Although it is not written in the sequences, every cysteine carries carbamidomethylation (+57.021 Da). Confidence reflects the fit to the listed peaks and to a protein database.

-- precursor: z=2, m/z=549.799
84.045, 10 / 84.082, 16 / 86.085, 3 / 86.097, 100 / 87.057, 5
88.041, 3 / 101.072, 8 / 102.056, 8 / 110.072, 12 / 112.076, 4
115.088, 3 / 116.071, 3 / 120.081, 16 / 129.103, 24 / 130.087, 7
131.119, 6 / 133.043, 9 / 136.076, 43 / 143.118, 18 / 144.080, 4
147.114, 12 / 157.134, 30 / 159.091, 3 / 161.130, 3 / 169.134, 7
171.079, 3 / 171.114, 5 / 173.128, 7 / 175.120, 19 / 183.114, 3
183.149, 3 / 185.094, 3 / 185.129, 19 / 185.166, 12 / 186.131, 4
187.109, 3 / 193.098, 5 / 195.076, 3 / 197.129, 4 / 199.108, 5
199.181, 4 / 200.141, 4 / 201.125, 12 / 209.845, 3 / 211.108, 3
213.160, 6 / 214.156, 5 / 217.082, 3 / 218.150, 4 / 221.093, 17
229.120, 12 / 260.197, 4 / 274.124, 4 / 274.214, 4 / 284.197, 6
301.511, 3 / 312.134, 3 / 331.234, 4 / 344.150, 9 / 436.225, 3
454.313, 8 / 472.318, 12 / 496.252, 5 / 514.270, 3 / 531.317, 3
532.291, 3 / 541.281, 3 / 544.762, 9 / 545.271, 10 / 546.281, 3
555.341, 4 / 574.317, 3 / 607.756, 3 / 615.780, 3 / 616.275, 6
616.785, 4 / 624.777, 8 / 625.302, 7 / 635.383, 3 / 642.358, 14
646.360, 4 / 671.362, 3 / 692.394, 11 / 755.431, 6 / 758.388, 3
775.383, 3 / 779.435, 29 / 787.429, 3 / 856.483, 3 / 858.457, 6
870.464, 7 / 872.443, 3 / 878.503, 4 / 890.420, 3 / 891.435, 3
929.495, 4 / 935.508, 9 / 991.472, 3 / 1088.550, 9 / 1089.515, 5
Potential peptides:
#1 [+27.9949]-TVDLSSHLAK [65%]
Measured neutral mass: 1097.583 Da
Labelled peaks:
Imm-K-NH3	84.08
Imm-L/I	86.10
Imm-D	88.04
a1	102.06
Imm-H	110.07
y1-H2O	129.10
y1-NH3	130.09
y1	147.11
y2-H2O	200.14
a2	201.13
b2-H2O	211.11
y2	218.15
b2	229.12
y3	331.23
b3	344.15
precursor-NH3++	541.28
y6	642.36
y7	755.43
y8	870.46

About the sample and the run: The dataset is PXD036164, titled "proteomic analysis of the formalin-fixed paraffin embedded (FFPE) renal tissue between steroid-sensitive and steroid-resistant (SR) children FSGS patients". The origin of the sample is Homo sapiens. Sample details: material: kidney biopsy, formalin-fixed paraffin-embedded; clinical group: focal segmental glomerulosclerosis (children). Proteolysis was carried out with trypsin. Instrument: Q Exactive HF; fragmentation: HCD.